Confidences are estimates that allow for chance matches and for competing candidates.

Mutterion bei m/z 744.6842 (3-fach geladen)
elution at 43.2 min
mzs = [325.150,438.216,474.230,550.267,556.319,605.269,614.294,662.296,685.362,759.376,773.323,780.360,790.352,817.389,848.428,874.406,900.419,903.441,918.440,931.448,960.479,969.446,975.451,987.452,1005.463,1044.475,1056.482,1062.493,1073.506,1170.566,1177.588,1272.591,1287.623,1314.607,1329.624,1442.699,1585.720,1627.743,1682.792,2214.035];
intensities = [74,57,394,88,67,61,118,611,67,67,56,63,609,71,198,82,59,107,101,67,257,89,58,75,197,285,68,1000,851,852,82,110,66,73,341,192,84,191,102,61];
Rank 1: GPAGPP(ox)GPP(ox)GTSGPP(ox)GLQGMP(ox)GER (confidence 0.65)
Observed mass: 2231.031 Da
Fragment assignments: y4 at 474.23, y5 at 605.27, y6 at 662.30, y7 at 790.35, y8 at 903.44, y10 at 1073.51, y11 at 1170.57, y12(2+) at 614.29, y13 at 1314.61, y16 at 1585.72, y17 at 1682.79, y20(2+) at 975.45, b7 at 550.27, b10 at 817.39, b11 at 918.44, b12 at 1005.46, b13 at 1062.49, b15 at 1272.59, b16 at 1329.62, b17 at 1442.70, y7-NH3 at 773.32, y10-NH3 at 1056.48, b11-H2O at 900.42, b12-H2O at 987.45, b13-H2O at 1044.48, int GPP(ox)G at 325.15

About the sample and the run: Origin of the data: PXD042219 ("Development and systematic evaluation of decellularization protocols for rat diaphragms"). The sample under study is from Rattus norvegicus. The study compares decellularization protocols for rat diaphragms using 1% or 0.1% sodium dodecyl sulfate or 4% sodium deoxycholate, applied by orbital shaking or retrograde perfusion through the vena cava. Decellularized matrices were assessed by DNA quantification, biomechanics, histology, electron microscopy and proteomics. Proteins were digested with trypsin. Source instrument: impact II.